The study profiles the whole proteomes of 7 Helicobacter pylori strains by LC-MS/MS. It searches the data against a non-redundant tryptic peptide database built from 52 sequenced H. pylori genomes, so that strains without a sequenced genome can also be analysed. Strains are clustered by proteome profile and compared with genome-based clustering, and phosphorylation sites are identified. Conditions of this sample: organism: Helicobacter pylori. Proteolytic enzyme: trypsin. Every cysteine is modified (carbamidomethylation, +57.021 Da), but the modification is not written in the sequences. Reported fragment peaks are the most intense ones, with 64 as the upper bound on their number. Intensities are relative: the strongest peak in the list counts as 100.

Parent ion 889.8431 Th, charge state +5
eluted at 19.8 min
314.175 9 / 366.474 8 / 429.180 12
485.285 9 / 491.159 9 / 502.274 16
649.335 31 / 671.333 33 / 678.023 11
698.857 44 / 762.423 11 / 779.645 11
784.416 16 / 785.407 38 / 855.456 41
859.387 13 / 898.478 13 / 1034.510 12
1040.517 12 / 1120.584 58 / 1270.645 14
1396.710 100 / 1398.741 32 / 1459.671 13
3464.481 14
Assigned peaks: 429.180: internal-PEAM, 485.285: b4-H2O, 671.333: y6, 698.857: y13^2, 784.416: y7, 855.456: y8, 1396.710: y13
Putative IDs:
  EILFANLETADNYYSSLQSEHINSPLVPEAMLALGQAHMK (0.60)
Observed mass: 4444.179 Da